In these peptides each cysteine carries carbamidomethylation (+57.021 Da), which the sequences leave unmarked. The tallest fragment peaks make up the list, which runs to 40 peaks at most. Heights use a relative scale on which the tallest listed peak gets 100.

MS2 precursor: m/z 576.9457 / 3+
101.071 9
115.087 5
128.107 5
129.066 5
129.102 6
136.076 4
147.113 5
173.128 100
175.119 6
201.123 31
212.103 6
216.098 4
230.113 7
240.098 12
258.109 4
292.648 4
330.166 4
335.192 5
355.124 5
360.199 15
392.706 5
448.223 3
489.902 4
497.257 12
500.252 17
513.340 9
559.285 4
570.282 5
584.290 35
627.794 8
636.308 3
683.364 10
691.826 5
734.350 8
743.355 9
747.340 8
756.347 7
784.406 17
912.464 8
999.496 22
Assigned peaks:
173.128 → a2
584.290 → y6
201.123 → b2
999.496 → y10
500.252 → y10++
784.406 → y8
360.199 → y4
497.257 → y5
240.098 → EQ-H2O internal
683.364 → y7
101.071 → Imm-Q
912.464 → y9
627.794 → y12-NH3++
756.347 → y14-NH3++
230.113 → QT internal
212.103 → QT-H2O internal
175.119 → y1
129.066 → GA internal
392.706 → y8++
570.282 → y11-NH3++
691.826 → y13-NH3++
292.648 → y6++
216.098 → SQ internal
258.109 → EQ internal
330.166 → b3
636.308 → y12++
448.223 → y9-NH3++
Proposed sequence: TVEQDR[+0.9840]SQTVSHGGAR (confidence 85%); TVEQ[+0.9840]DRSQTVSHGGAR (confidence 10%)
Modified residues: citrullination on R6 | Chemical formula: C68H113N25O28 | Theoretical neutral mass: 1727.8187 Da | From protein: Cornulin (CRNN, Q9UBG3) | Taxon: Homo sapiens | Measured neutral mass: 1727.815 Da | Order taken from the database: T1-V2, D5-R6, G13-A15

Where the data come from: The sample is from Homo sapiens. Sample details: material: saliva; clinical group: healthy; fraction: 6. Fragment ions were generated by HCD.